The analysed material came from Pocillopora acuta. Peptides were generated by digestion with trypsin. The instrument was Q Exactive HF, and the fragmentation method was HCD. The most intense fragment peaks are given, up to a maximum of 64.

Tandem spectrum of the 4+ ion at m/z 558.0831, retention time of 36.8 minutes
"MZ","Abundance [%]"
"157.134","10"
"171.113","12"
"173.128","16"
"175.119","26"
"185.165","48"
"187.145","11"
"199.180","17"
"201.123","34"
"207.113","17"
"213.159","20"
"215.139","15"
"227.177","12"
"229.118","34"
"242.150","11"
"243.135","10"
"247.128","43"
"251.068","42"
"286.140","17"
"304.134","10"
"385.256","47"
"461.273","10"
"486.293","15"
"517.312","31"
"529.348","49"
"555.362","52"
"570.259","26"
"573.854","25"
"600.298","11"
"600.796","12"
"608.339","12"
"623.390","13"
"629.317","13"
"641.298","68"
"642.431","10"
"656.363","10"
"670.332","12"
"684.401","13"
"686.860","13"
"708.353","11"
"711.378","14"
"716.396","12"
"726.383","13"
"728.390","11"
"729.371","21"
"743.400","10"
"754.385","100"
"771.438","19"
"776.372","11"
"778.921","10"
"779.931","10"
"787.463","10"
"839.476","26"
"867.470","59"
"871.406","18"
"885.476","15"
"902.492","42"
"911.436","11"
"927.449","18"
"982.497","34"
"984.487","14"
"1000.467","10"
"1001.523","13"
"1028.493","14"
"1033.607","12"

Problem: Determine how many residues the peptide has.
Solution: A total of 21 residues.

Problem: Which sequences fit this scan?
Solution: IQSHKGVLGIIVVNSEGIPIR, probability 99%

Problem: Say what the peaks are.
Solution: 175.119 y1 | 242.150 b2 | 385.256 y3 | 517.312 b10 2+ | 555.362 y5 | 573.854 b11 2+ | 623.390 b12 2+ | 684.401 y6 | 771.438 y7 | 867.470 y8-H2O | 885.476 y8 | 1033.607 b10

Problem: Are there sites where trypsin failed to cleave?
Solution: Number missed: 1, directly after K5.

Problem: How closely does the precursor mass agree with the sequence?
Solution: Calculation gives m/z 558.0824, hence an error of +1.3 ppm.

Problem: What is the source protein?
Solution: Roadblock/LAMTOR2 domain-containing protein (pdam_00015293, A0A3M6TNW5, Pocillopora damicornis), residues 23 to 43; number of other genes with the same peptide: 1.